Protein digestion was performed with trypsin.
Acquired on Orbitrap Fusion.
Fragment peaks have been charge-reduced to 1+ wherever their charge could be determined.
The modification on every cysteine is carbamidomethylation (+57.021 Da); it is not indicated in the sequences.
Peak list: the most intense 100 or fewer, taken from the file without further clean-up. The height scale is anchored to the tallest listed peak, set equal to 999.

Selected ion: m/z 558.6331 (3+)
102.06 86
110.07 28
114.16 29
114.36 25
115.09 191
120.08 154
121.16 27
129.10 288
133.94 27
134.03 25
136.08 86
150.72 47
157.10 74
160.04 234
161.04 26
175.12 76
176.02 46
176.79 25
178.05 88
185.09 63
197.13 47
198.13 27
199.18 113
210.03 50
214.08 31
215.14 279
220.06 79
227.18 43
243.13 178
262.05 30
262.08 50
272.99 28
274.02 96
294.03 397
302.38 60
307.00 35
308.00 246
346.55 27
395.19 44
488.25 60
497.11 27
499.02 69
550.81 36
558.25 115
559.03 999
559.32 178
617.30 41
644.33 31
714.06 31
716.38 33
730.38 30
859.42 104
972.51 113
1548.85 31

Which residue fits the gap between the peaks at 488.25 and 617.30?
The separation is 129.05, consistent with glutamate (E) at residue mass 129.04.

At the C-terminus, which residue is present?
R, arginine.

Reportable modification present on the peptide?
No, none.

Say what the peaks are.
175.12 y1 +R, 488.25 y4 +NQA, 617.30 y5 +E, 730.38 y6 +L, 859.42 y7 +E, 972.51 y8 +L, 550.81 y9(2+) +K, 716.38 y12(2+) +PSF, 243.13 b2 +LE, 215.14 a2, 102.06 immonium E, 120.08 immonium F

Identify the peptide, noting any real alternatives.
LEPSFKLELENQAR
Confidence in the match: 99%

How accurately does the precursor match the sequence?
Against the calculated m/z of 558.6334, the error is -0.6 ppm.

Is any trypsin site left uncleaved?
1 (after K6).

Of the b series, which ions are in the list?
b2.

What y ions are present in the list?
y1, y4, y5, y6, y7, y8, y9 and y12.